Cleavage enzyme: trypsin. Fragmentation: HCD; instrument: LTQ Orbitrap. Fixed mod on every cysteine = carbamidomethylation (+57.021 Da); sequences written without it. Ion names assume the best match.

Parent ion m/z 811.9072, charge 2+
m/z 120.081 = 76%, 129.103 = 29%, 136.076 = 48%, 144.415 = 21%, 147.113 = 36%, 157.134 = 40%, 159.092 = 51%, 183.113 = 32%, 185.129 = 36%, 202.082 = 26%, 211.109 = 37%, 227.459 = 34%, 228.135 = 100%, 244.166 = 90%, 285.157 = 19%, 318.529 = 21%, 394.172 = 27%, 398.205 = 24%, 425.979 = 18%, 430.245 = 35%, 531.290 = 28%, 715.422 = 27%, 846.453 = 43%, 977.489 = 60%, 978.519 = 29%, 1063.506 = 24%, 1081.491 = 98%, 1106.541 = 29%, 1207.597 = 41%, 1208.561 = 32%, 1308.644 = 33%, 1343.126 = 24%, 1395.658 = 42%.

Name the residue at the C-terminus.
The residue is lysine (K).

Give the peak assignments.
y1 at 147.113, y2 at 244.166, y3 at 430.245, y4 at 531.290, y6 at 715.422, y7 at 846.453, y8 at 977.489, y9 at 1106.541, y10 at 1207.597, y11 at 1308.644, y12 at 1395.658, b2 at 228.135, y1-H2O at 129.103, b2-NH3 at 211.109, b4-H2O at 398.205, internal AI-CO at 157.134, internal AI at 185.129, internal NS at 202.082, Imm-W at 159.092

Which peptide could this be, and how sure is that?
LNSTTEMMAITWPK 99%